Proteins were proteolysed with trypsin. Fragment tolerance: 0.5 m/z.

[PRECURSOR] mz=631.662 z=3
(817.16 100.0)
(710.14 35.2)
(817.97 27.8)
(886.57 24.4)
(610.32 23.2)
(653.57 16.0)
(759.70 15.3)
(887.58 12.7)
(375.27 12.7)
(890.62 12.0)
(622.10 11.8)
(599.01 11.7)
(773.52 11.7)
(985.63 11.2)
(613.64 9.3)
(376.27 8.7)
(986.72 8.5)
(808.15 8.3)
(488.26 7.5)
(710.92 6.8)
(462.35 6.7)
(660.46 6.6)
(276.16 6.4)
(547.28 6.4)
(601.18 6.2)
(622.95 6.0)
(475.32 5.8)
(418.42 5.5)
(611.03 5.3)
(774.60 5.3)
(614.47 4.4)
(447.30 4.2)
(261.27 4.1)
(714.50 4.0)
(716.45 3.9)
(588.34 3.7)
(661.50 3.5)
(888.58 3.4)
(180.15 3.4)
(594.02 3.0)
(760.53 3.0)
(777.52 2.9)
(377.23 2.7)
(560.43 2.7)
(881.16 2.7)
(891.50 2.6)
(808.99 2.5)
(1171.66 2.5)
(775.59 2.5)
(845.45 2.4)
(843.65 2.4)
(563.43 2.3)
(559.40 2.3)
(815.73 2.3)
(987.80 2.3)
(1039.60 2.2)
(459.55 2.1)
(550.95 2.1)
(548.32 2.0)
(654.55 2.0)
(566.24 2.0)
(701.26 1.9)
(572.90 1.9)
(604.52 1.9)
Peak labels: 462.35 -> y4, 777.52 -> y7 +TVD, 610.32 -> y11^2, 653.57 -> y12^2 +S, 710.14 -> y13^2 +I, 759.70 -> y14^2 +V, 817.16 -> y15^2 +D, 890.62 -> y16^2 +M(+15.99), 475.32 -> b4, 588.34 -> b5 +I, 716.45 -> b13^2, 808.15 -> y15-18^2 or b15^2
Peptide: LM(+15.99)DVISPTDKTVDALMK
Confidence: 0.99
Alternatives: none close
Monoisotopic mass: 1891.9635 Da
Backbone bonds with an ion: 8 of 16
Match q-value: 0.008
Observed mass: 1891.964 Da
Order not shown by the fragments: P7-K10, T11-D13, A14-K17